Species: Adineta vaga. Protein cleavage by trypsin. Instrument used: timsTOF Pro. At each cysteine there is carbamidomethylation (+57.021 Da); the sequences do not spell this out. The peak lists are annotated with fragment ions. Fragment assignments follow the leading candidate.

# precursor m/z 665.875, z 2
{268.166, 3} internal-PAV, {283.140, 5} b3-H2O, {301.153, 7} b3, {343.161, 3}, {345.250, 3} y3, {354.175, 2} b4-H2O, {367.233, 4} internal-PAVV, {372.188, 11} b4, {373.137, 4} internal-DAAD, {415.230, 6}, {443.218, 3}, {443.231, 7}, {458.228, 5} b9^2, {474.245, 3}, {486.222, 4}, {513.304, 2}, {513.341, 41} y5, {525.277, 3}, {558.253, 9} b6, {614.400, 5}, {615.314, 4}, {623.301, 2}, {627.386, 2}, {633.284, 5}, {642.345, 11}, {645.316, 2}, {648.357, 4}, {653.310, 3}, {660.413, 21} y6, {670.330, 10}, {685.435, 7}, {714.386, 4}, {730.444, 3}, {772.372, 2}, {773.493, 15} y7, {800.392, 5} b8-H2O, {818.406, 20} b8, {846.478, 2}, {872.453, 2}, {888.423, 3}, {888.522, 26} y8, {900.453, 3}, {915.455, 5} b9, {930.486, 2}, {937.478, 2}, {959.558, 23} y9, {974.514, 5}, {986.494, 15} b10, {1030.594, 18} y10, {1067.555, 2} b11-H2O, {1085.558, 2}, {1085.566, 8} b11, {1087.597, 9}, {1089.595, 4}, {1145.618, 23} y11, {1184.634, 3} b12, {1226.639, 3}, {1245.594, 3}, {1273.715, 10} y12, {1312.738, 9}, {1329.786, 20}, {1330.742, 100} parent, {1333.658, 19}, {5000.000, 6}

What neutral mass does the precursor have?
1329.735 Da [(m/z − 1.00728) × 2].

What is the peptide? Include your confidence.
GKDAADLFPAVVK
Chance of being right: 99%
Next best: none